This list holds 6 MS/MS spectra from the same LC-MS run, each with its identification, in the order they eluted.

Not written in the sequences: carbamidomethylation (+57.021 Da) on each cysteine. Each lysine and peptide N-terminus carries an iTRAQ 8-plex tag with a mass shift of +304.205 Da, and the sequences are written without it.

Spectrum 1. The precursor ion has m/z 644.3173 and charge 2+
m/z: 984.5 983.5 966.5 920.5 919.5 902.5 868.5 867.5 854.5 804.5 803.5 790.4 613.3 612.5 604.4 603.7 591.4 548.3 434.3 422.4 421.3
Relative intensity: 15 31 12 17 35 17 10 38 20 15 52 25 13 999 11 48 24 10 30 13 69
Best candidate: ENGM[Oxidation]DVFR
Confidence in the match: very likely, 90%
Ion assignments:
mz,ion
421.3,y3
854.5,y7
434.3,b1
867.5,b5
422.4,y3 isotope
868.5,b5 isotope

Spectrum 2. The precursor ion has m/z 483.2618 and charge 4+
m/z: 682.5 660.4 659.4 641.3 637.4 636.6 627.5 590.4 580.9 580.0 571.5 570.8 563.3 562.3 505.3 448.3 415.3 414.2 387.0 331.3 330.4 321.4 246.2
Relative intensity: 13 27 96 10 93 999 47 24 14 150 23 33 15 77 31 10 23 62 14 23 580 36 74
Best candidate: AVDIRPDSLPGGSDAR
Confidence in the match: very likely, 90%
Ion assignments:
mz,ion
246.2,y2
505.3,y5
562.3,y6
659.4,y7
330.4,y7(2+)
590.4,b3
580.0,b8(2+)
636.6,b9(2+)
570.8,b8-H2O(2+)
627.5,b9-H2O(2+)
563.3,y6 isotope
660.4,y7 isotope

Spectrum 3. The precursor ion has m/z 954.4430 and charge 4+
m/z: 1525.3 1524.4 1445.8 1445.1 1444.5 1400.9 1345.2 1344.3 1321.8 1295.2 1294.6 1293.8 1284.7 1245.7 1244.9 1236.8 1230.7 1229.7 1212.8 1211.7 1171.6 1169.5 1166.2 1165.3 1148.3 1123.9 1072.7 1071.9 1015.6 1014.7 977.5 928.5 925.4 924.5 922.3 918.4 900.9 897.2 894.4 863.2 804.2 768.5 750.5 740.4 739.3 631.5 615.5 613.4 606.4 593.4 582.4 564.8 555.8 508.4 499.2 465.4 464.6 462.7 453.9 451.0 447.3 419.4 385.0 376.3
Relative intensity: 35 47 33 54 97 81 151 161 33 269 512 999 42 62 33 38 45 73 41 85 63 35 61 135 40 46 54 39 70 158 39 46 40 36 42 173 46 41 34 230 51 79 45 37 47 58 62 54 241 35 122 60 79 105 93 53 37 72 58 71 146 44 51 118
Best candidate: AAPSHCSLTPCGEDYEEEGLELAPEADGRPPR
Confidence in the match: near certain, 99%
Ion assignments:
mz,ion
582.4,y5
804.2,y15(2+)
1014.7,y18(2+)
1165.3,y21(2+)
1293.8,y23(2+)
863.2,y23(3+)
1344.3,y24(2+)
1400.9,y25(2+)
1444.5,y26(2+)
376.3,b1
447.3,b2
631.5,b4
928.5,b6
1229.7,b9
615.5,b9(2+)
1169.5,b18(2+)
613.4,b4-H2O
1211.7,b9-H2O
606.4,b9-H2O(2+)
419.4,a2
508.4,y4-NH3 or b7(2+)
1212.8,b9-H2O isotope
1230.7,b9 isotope

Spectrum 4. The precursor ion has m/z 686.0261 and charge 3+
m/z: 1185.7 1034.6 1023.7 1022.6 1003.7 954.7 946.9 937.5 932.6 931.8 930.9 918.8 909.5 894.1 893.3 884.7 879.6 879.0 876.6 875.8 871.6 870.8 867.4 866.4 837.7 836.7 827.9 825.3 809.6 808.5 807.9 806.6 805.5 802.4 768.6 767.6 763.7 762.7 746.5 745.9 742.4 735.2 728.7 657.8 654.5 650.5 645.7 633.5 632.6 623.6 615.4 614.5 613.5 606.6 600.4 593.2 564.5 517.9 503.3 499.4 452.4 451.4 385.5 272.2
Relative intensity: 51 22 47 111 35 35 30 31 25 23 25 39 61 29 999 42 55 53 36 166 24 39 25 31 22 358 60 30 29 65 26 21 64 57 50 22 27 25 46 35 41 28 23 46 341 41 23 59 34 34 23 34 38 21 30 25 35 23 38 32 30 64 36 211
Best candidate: QTVEFLYEENGGIPR
Confidence in the match: very likely, 90%
Ion assignments:
mz,ion
272.2,y2
499.4,y5
613.5,y6
742.4,y7
1034.6,y9
517.9,y9(2+)
633.5,b3
909.5,b5
1022.6,b6
1185.7,b7
657.8,b8(2+)
807.9,b11(2+)
836.7,b12(2+)
893.3,b13(2+)
1023.7,b6 isotope

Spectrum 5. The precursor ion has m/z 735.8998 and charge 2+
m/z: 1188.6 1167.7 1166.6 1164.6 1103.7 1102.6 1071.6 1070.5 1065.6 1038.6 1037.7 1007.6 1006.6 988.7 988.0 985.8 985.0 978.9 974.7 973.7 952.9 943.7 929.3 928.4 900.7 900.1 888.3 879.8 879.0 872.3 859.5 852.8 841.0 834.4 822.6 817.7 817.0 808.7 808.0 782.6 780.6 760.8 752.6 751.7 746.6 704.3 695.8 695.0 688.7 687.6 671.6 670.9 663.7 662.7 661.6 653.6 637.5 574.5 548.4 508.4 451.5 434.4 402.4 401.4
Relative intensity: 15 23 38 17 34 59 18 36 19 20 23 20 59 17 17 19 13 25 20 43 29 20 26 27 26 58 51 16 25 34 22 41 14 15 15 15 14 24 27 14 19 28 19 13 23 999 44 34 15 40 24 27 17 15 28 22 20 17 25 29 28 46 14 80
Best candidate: ENLFM[Oxidation]DLLR
Confidence in the match: very likely, 90%
Ion assignments:
mz,ion
401.4,y3
1037.7,y8
434.4,b1
548.4,b2
661.6,b3
808.7,b4
1070.5,b6
1166.6,b7-NH3
402.4,y3 isotope
662.7,b3 isotope
1071.6,b6 isotope
1167.7,b7-NH3 isotope

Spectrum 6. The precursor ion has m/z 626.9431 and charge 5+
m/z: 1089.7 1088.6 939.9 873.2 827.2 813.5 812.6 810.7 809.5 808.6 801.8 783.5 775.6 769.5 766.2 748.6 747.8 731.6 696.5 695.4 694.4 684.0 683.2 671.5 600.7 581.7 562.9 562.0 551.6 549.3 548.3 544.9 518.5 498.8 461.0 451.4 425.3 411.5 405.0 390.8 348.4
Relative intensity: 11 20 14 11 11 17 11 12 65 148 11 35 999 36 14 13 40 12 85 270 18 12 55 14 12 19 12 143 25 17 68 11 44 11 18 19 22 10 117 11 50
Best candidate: ENFIPTIVNFSAEEISDAIREK
Confidence in the match: near certain, 99%
Ion assignments:
mz,ion
425.3,y4(2+)
518.5,y6(2+)
562.0,y7(2+)
683.2,y9(2+)
747.8,y10(2+)
551.6,y12(3+)
548.3,b2
695.4,b3
348.4,b3(2+)
808.6,b4
405.0,b4(2+)
549.3,b2 isotope
696.5,b3 isotope
809.5,b4 isotope

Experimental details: Derived from Rattus rattus. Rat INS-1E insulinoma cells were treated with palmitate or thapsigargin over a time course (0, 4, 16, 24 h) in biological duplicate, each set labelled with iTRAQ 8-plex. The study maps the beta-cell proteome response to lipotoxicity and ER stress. Peptides were produced with trypsin as the protease. Mass spectrometer: LTQ Orbitrap Velos. Fragmentation method: CID. The fragment scans are low resolution (about ±0.5 m/z).